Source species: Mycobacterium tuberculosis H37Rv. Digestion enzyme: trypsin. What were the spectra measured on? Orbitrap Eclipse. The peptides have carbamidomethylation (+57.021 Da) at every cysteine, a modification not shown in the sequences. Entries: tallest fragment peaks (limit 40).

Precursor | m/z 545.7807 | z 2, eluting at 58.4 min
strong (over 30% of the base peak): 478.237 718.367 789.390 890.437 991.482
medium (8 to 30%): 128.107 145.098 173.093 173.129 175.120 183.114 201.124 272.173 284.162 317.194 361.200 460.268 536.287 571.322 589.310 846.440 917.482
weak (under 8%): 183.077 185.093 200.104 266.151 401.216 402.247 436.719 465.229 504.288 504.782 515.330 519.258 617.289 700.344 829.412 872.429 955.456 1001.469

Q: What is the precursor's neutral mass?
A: Computed: 1089.547 Da. Method: (m/z − 1.00728) × 2.

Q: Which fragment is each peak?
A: 175.120 (y1 +R), 361.200 (y2 +W), 460.268 (y3 +V), 589.310 (y4 +E), 789.390 (y6 +AE), 890.437 (y7 +T), 991.482 (y8 +T), 201.124 (b2 +VT), 700.344 (y5-H2O), 872.429 (y7-H2O), 436.719 (y7-H2O++), 183.114 (b2-H2O), 284.162 (b3-H2O), 173.129 (a2)

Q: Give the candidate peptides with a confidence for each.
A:
1. VTTAEEVWR (99%)
Looks chimeric with: TAAQFGIEPR, 2+, precursor 545.29. Ions: 173.093 (b2), 272.173 (y2), 401.216 (y3), 519.258 (b5), 571.322 (y5), 917.482 (y8)